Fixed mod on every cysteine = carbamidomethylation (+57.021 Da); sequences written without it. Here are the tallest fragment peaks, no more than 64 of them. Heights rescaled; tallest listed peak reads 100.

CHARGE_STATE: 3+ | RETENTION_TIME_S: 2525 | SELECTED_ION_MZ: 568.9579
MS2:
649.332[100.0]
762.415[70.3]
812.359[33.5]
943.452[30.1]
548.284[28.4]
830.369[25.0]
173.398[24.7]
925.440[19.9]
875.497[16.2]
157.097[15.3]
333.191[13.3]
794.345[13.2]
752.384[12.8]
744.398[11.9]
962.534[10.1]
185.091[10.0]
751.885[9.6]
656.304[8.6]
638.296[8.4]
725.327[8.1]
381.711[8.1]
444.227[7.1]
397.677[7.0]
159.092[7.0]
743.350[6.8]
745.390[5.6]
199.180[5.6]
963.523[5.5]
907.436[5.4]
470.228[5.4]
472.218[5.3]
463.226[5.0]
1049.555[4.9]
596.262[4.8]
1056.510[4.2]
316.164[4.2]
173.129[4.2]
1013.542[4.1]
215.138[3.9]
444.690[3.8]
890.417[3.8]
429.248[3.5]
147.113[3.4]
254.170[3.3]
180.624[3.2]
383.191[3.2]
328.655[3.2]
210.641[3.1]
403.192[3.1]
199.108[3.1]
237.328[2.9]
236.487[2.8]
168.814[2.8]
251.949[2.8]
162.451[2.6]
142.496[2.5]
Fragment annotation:
147.113 → y1 +K
333.191 → y2 +W
548.284 → y4 +SQ
649.332 → y5 +T
762.415 → y6 +L
381.711 → y6 2+
875.497 → y7 +L
962.534 → y8 +S
1049.555 → y9 +S
185.091 → b2 +SP
383.191 → b4 +PT
470.228 → b5 +S
656.304 → b6 +W
830.369 → b8 +SS
943.452 → b9 +L
316.164 → y2-NH3
444.227 → y3-NH3
744.398 → y6-H2O
745.390 → y6-NH3
429.248 → y7-H2O 2+
751.885 → y13-H2O 2+
752.384 → y13-NH3 2+
638.296 → b6-H2O
725.327 → b7-H2O
812.359 → b8-H2O
925.440 → b9-H2O
157.097 → a2
199.108 → internal PT
215.138 → internal LT
472.218 → internal PTSW
159.092 → imm(W)
Likeliest peptide: SPPTSWSSLLTSQWK
ID confidence: 99%
Formula: C78H117N19O24
Calculated monoisotopic mass: 1703.8519 Da
Error: -0.0 ppm
Share of listed intensity explained: 79%
Cleavages seen: 11 of 14
Order not fixed by the main ion series: S1-P2, P3-T4, S12-Q13

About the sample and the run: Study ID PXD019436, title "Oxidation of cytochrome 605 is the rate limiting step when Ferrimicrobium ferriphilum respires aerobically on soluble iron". The sample derives from Ferrimicrobium acidiphilum DSM 19497. Sample conditions: run type: fraction series; strain: DSM 19497; material: cells; fraction: basic reverse phase fraction 04. The peptides result from digestion with trypsin. Instrument and fragmentation method: Orbitrap Fusion, HCD.